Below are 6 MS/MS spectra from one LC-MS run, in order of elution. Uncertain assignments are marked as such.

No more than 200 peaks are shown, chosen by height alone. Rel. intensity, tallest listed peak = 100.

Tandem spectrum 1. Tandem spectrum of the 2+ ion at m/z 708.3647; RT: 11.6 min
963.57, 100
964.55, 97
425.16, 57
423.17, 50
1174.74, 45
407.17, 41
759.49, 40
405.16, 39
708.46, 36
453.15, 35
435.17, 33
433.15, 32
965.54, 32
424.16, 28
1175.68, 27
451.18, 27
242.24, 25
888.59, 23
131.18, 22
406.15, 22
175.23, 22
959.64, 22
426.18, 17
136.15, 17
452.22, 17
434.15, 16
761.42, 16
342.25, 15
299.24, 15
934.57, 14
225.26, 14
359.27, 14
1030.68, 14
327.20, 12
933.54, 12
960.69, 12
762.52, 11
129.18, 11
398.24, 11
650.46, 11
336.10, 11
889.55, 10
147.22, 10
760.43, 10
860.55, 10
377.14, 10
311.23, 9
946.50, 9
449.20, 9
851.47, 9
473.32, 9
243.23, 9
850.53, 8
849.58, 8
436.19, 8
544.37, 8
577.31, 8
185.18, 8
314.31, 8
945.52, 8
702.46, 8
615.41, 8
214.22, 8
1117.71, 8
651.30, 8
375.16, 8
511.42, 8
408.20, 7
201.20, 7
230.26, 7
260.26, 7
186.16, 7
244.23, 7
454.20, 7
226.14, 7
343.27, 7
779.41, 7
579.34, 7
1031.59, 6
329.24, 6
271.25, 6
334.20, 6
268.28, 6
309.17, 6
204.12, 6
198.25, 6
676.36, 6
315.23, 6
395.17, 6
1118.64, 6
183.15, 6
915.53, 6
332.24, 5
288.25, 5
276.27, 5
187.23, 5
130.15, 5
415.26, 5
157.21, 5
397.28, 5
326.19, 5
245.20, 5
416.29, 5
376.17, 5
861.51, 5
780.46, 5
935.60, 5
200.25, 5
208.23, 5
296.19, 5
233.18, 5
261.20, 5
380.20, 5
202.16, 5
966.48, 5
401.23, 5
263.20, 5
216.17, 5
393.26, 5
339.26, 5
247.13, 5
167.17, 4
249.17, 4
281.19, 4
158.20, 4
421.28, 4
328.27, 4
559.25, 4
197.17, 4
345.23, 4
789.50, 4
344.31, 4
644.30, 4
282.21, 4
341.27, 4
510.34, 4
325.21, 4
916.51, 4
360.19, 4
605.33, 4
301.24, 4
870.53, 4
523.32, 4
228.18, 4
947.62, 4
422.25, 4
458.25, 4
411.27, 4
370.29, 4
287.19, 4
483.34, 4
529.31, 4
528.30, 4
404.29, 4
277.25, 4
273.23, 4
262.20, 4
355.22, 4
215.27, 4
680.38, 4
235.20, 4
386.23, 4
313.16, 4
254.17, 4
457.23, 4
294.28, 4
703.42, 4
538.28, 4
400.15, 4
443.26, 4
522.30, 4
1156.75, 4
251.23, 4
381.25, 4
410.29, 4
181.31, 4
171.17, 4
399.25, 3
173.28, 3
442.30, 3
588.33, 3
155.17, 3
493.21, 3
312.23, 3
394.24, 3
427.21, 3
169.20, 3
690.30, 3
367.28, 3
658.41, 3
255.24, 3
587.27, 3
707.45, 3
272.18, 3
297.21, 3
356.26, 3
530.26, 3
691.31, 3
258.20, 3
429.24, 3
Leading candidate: LQGSAAEGSAAGQLR
Posterior probability: 0.99
Runners-up: none in contention
Calculated monoisotopic mass: 1414.7165 Da; Precursor error: -1.1 ppm; Matched intensity: 19%; Cleavages seen: 12 of 14; Protein's organism: Apis mellifera; Residues the ladder does not order: L1-Q2, G12-Q13
Assignments: y1 (175.23) | a2 (214.22) | b2-NH3 (225.26) | b2 (242.24) | y2 (288.25) | b3 (299.24) | b4 (386.23) | y4 (473.32) | b6-H2O (510.34) | b6-NH3 (511.42) | b6 (528.30) | y5 (544.37) | y6 (615.41) | y7 (702.46) | y7 13C (703.42) | y8 (759.49) | y8 13C (760.43) | y9-H2O (870.53) | y9 (888.59) | y9 13C (889.55) | y10 (959.64) | y10 13C (960.69) | y11 (1030.68) | y11 13C (1031.59) | y12 (1117.71) | y12 13C (1118.64) | y13 (1174.74) | y13 13C (1175.68)

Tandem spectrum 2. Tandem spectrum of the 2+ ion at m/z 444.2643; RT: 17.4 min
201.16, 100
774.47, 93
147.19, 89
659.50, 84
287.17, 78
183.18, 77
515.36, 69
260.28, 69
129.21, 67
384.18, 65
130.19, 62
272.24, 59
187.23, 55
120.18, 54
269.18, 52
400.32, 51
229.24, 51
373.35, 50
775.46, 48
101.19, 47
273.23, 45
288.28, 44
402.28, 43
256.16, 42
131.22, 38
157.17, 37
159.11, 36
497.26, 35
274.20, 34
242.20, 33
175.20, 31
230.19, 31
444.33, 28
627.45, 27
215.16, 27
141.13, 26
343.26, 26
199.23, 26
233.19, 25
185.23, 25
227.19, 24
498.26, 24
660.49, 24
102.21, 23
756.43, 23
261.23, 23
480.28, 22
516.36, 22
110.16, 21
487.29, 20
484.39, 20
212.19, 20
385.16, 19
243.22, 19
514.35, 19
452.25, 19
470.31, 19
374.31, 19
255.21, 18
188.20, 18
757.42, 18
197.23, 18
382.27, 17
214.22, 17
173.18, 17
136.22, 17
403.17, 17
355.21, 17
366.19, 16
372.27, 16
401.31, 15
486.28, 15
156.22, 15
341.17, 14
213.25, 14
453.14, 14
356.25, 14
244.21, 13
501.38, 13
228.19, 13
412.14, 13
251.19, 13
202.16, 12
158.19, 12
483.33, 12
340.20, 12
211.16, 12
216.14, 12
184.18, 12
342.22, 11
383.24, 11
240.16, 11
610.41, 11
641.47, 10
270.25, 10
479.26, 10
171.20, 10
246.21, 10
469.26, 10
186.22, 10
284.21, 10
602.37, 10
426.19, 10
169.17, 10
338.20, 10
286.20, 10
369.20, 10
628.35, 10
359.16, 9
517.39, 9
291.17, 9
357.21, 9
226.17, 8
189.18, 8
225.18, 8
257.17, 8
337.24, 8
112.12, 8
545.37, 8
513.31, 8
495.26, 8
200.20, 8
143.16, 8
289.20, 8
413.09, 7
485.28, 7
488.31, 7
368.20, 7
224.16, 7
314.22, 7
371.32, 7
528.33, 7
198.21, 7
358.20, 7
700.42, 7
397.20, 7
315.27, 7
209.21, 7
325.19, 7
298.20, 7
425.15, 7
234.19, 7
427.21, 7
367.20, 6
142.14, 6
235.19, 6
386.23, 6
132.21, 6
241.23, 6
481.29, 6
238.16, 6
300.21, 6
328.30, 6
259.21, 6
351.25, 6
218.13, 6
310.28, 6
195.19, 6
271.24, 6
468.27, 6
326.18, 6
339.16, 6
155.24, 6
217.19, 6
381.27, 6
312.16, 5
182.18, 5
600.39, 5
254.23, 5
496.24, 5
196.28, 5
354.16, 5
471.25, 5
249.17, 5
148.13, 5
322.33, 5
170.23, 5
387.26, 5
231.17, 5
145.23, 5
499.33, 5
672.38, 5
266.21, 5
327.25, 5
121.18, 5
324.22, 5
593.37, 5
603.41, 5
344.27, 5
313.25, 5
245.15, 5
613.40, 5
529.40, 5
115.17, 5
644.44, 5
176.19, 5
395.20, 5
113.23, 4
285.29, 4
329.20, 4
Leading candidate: LDGTQLIK
Posterior probability: 0.95
Runners-up: none in contention
Calculated monoisotopic mass: 886.5124 Da; Precursor error: +1.9 ppm; Matched intensity: 24%; Cleavages seen: 7 of 7; Protein's organism: Apis mellifera; Residues the ladder does not order: none
Assignments: y1-H2O (129.21) | y1 (147.19) | a2 (201.16) | b2-H2O (211.16) | b2 (229.24) | y2 (260.28) | b3 (286.20) | b4-H2O (369.20) | y3 (373.35) | b5-H2O (497.26) | y4 (501.38) | b5 (515.36) | b5 13C (516.36) | y5 (602.37) | y5 13C (603.41) | b6-H2O (610.41) | y6 (659.50) | y6 13C (660.49) | y7 (774.47) | y7 13C (775.46)

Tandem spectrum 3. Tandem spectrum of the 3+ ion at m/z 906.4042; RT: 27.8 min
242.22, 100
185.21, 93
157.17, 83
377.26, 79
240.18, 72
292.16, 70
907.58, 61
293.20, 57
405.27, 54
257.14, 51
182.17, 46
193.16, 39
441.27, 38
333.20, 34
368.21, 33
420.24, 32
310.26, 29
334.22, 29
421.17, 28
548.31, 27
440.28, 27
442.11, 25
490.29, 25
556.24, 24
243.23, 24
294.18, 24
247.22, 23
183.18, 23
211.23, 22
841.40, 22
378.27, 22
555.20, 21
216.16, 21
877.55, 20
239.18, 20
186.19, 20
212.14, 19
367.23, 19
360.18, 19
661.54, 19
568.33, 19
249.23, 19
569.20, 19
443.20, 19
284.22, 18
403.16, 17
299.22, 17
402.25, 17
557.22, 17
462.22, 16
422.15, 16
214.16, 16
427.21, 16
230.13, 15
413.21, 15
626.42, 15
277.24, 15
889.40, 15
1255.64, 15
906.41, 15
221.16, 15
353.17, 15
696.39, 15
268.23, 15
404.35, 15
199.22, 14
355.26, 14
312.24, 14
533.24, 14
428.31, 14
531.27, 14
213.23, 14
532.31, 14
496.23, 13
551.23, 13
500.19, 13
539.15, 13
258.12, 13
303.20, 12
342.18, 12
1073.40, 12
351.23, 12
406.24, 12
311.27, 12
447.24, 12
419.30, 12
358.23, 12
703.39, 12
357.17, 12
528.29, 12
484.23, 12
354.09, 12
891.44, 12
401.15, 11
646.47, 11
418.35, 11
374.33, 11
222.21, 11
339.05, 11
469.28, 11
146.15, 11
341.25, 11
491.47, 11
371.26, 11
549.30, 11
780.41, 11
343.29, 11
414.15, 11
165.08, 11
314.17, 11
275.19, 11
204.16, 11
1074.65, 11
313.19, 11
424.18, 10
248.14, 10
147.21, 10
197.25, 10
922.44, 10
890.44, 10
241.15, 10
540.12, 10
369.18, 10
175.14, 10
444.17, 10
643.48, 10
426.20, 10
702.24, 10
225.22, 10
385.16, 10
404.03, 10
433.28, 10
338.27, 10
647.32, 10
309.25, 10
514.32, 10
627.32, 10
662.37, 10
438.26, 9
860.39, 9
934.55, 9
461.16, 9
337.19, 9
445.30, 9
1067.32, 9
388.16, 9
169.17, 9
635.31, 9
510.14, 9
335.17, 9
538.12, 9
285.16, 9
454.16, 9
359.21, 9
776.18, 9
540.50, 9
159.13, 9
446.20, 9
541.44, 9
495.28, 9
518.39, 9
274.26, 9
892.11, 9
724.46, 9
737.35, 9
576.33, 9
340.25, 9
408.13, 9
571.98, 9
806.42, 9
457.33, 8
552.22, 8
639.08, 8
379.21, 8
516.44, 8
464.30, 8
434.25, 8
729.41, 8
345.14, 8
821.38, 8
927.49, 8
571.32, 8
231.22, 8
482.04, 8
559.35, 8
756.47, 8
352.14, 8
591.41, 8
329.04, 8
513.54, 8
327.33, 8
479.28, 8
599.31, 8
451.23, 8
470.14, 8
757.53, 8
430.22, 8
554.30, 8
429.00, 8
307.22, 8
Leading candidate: no confident match

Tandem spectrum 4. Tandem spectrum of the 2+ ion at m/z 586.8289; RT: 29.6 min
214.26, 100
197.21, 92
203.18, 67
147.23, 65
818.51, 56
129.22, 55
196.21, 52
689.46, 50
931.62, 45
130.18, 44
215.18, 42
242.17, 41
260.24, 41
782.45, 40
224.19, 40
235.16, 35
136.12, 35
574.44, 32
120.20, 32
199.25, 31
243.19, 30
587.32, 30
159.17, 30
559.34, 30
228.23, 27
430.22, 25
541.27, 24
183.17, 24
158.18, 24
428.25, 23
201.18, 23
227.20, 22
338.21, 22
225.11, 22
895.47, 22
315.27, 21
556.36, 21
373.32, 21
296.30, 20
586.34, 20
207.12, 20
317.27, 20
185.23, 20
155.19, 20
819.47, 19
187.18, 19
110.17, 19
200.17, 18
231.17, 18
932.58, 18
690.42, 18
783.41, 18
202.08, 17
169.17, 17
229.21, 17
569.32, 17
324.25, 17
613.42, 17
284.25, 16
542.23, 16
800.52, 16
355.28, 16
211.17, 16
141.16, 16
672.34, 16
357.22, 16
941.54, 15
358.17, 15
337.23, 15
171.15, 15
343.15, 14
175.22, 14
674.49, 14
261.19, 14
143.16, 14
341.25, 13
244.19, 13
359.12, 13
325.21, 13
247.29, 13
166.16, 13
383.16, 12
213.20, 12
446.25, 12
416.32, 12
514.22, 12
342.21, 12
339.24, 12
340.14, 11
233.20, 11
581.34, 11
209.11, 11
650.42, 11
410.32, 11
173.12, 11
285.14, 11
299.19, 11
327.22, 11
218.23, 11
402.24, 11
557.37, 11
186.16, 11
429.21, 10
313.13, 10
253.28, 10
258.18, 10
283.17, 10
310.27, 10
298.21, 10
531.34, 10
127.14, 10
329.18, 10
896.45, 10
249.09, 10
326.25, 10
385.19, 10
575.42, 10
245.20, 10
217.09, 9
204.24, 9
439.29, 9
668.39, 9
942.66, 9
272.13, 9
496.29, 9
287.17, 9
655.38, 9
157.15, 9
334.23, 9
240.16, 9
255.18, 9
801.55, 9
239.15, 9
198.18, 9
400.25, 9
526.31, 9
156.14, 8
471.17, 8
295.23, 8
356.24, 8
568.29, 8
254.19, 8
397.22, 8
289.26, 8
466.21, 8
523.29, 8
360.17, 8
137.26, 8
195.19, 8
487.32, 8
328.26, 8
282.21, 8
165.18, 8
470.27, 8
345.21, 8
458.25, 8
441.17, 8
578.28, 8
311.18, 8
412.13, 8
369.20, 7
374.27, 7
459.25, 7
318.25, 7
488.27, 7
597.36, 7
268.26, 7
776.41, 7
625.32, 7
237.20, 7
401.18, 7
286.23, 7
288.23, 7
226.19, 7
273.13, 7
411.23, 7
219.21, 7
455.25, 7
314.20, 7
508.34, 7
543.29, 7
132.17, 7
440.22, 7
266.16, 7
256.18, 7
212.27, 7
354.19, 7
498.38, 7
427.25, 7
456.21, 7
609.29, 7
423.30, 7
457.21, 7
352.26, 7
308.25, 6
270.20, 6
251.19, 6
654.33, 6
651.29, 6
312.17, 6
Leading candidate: QLLEDSNLLK
Posterior probability: 0.99
Runners-up: none in contention
Calculated monoisotopic mass: 1171.6449 Da; Precursor error: -1.4 ppm; Matched intensity: 23%; Cleavages seen: 8 of 9; Protein's organism: Apis mellifera; Residues the ladder does not order: Q1-L2
Assignments: y1-H2O (129.22) | y1 (147.23) | a2 (214.26) | b2-H2O (224.19) | b2 (242.17) | y2 (260.24) | a3 (327.22) | b3 (355.28) | y3 (373.32) | y3 13C (374.27) | y4 (487.32) | y5 (574.44) | y5 13C (575.42) | b5-H2O (581.34) | b6-H2O (668.39) | y6 (689.46) | y6 13C (690.42) | b7-H2O (782.45) | b7 or y7-H2O (800.52) | y7 (818.51) | y7 13C (819.47) | y8 (931.62) | y8 13C (932.58)

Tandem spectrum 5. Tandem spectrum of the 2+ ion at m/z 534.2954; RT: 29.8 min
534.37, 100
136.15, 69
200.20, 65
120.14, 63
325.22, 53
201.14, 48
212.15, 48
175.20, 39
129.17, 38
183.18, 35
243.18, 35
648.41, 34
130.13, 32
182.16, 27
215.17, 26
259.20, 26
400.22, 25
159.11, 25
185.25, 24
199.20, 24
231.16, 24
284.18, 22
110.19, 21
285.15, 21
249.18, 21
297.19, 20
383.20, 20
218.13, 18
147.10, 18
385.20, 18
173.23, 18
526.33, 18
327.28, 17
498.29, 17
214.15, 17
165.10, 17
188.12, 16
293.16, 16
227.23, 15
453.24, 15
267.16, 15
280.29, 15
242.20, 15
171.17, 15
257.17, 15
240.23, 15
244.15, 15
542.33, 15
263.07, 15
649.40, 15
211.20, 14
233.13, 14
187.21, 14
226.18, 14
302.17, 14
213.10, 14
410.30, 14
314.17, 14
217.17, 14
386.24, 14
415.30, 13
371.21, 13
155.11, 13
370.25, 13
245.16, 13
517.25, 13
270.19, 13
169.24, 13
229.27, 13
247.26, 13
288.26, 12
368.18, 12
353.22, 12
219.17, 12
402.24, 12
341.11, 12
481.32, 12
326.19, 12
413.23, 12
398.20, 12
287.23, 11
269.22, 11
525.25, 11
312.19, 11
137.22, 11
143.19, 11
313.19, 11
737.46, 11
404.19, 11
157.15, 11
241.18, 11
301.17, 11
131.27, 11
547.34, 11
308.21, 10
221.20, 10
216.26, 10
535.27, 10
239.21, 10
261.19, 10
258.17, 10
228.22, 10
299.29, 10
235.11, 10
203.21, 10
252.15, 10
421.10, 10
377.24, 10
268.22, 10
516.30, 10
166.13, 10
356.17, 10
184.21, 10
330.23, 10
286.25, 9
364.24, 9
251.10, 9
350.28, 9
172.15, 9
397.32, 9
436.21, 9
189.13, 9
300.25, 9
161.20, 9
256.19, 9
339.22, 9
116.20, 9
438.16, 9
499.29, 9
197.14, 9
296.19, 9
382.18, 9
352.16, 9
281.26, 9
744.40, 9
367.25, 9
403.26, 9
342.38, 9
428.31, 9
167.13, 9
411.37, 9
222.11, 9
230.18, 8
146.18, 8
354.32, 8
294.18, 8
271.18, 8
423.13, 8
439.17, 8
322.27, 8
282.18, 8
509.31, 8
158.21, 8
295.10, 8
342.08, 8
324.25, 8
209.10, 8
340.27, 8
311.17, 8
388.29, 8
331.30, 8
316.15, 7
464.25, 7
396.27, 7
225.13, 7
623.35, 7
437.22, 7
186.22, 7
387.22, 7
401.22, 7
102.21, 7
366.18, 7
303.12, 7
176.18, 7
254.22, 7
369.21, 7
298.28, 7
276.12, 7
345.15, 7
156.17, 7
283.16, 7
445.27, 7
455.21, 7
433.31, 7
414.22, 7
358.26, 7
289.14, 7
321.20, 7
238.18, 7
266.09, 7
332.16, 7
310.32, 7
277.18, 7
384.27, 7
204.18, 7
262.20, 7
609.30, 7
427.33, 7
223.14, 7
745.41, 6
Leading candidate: not identified

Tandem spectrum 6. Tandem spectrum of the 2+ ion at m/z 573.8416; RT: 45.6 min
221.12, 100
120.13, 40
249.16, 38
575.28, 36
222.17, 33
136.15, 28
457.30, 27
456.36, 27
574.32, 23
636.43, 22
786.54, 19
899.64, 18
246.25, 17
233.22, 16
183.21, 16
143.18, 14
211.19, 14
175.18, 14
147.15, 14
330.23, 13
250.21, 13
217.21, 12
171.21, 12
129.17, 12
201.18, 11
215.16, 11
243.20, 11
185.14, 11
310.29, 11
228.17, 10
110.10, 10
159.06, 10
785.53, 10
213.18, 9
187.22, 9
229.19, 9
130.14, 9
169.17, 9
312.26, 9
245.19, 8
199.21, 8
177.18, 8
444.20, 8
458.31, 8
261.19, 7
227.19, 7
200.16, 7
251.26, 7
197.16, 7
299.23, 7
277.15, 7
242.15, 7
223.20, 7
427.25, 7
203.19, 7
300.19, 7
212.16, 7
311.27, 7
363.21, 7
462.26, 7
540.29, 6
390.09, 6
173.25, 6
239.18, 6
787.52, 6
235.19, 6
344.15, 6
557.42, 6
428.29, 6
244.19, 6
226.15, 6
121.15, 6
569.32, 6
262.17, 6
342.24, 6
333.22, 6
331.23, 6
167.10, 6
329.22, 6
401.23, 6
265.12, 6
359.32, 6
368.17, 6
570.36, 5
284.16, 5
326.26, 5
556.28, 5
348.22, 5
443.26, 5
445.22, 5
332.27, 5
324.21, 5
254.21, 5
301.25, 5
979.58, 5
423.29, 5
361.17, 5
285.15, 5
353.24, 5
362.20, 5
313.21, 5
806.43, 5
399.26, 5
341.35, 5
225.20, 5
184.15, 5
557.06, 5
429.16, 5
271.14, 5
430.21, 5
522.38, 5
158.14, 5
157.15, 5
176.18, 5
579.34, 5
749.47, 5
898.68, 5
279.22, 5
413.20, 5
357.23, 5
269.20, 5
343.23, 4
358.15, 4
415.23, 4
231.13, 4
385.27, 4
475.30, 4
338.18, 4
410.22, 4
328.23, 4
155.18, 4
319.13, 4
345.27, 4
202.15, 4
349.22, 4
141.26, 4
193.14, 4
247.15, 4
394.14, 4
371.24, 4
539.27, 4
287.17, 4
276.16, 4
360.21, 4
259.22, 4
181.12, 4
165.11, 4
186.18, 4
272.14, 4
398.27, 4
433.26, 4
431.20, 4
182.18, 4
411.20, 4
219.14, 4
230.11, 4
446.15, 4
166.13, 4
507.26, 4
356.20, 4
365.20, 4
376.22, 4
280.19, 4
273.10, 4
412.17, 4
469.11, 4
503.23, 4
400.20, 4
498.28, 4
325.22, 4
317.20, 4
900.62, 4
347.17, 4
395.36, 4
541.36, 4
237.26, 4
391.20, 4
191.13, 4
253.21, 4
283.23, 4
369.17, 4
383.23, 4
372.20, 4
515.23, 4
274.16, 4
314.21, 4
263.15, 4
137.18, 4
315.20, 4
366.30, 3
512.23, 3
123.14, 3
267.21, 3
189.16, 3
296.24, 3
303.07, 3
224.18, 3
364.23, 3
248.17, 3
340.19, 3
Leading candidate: TFLSELPIVK
Posterior probability: 0.90
Runners-up: none in contention
Calculated monoisotopic mass: 1145.6696 Da; Precursor error: -0.8 ppm; Matched intensity: 18%; Cleavages seen: 6 of 9; Protein's organism: Apis mellifera; Residues the ladder does not order: T1-F2, S4-L6
Assignments: imm(F) (120.13) | y1-H2O (129.17) | y1 (147.15) | a2 (221.12) | y2-H2O (228.17) | y2 (246.25) | b2 (249.16) | y3 (359.32) | y4 (456.36) | y7 (785.53)

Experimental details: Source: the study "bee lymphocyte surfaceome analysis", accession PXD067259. Organism(s): Apis mellifera. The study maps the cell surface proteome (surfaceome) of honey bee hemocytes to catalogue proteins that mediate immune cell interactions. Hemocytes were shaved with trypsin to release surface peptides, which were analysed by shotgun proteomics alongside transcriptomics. Sample details: material: hemocytes; extract: cell-surface tryptic shaving peptides. Digestion was done with trypsin. The mass spectrometer used was Orbitrap Exploris 240, with HCD as the fragmentation method. MS2 resolution: low (0.5 m/z tolerance).